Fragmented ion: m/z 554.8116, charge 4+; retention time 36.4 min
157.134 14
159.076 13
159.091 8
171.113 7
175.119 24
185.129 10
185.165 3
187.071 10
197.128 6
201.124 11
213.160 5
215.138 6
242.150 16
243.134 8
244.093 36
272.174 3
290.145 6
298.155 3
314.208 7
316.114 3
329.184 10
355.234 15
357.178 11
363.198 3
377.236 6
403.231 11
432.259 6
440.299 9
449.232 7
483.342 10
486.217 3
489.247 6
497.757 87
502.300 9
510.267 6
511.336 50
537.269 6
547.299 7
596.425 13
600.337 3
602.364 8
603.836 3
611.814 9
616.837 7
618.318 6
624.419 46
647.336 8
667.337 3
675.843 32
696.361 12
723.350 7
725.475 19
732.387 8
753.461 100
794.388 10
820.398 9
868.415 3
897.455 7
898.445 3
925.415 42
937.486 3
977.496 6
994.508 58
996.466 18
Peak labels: y1 +R = 175.119 | y2 +D = 290.145 | y3 +I = 403.231 | y4 +V = 502.300 | y7 +SNH(+57.02) = 897.455 | y7^2 = 449.232 | y8 +P = 994.508 | y8^2 = 497.757 | y10^2 +DL = 611.814 | y11^2 +A = 647.336 | y12^2 +G = 675.843 | y13^2 +I = 732.387 | b4 = 440.299 | b5 +A = 511.336 | b6 +L = 624.419 | b7 +E = 753.461 | b7^2 = 377.236 | y8-17^2 = 489.247 | a5 = 483.342 | a6 = 596.425 | IA-28 internal = 157.134 | AD-28 internal = 159.076 | AV internal = 171.113 | IA internal = 185.129 | VI-28 internal = 185.165 | AD internal = 187.071 | VI internal = 213.160 | LE-28 internal = 215.138 | AVA internal = 242.150 | LE internal = 243.134 | GAD internal = 244.093 | IAVA internal = 355.234 | IGAD internal = 357.178
Sequence: RIAVALEIGADLPSNH(+57.02)VIDR - 0.70

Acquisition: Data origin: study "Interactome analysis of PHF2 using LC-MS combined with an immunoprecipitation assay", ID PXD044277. The material is from Homo sapiens. HepG2 cells transfected with Flag/SBP-PHF2; anti-Flag or streptavidin affinity pull-down; SDS-PAGE, in-gel reduction, alkylation and trypsin digestion; nanoLC (Easy nLC-1000) Q Exactive, data-dependent top-20 MS/MS, 70 min gradient. The sample: strain: HepG2; material: cells; genotype: overexpression of Flag/SBP-tagged PHF2; extract: anti-Flag affinity pull-down; treatment: bait: Flag/SBP-PHF2. Digestion: trypsin. The measurements used Q Exactive as the mass spectrometer and HCD for fragmentation.